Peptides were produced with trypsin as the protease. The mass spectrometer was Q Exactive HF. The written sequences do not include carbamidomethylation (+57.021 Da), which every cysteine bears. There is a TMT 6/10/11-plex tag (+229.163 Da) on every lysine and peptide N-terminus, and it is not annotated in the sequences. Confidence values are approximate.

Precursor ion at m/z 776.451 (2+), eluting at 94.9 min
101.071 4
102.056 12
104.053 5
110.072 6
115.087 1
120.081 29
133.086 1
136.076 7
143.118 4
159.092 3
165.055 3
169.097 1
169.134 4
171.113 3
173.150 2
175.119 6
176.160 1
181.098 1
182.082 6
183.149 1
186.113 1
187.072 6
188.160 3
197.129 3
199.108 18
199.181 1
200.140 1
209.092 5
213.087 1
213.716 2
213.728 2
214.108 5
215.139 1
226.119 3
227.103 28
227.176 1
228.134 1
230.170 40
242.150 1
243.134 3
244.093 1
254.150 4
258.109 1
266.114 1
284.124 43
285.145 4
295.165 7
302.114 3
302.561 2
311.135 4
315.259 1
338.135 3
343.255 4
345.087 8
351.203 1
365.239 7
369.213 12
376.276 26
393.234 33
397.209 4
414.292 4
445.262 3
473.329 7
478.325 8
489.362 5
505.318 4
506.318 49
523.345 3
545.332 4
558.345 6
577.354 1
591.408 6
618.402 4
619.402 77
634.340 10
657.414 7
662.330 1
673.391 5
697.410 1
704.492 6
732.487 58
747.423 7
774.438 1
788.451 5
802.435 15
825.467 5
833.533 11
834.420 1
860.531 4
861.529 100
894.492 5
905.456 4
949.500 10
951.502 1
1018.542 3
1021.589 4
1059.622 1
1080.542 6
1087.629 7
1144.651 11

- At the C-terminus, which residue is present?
  Residue: tyrosine (Y).

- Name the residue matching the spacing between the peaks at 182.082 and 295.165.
  Gap 113.083: leucine or isoleucine (L/I), residue mass 113.084.

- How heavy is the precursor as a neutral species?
  It is 1550.887 Da, since (m/z − 1.00728) × 2 gives that value.

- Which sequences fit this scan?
  - YLLLEPEGIIY (99%)

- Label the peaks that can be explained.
  Imm-E at 102.06, Imm-Y at 136.08, int(GI-CO) at 143.12, int(GI) at 171.11, y1 at 182.08, int(EG) at 187.07, int(EP-CO) at 199.11, int(LL-CO) at 199.18, int(EP-H2O) at 209.09, int(LE-CO) at 215.14, int(EP) at 227.10, int(LL) at 227.18, cleaved tag at 230.17, int(LE) at 243.13, int(PEG-H2O) at 266.11, int(PEG) at 284.12, y2 at 295.17, a1 at 365.24, b1 at 393.23, int(PEGI) at 397.21, a2 at 478.33, b2 at 506.32, a3 at 591.41, b3 at 619.40, a4 at 704.49, b4 at 732.49, a5 at 833.53, b5 at 861.53, b7 at 1087.63, b8 at 1144.65
Another precursor seems to contribute: LAMQEFMILPVGASSFK, 3+, precursor 776.44. Ions: y1 at 376.28, b2 at 414.29, y2 at 523.35, b3 at 545.33, b4 at 673.39, y4 at 697.41, b5 at 802.44, y6 at 825.47, b6 at 949.50, y8 at 1021.59, b7 at 1080.54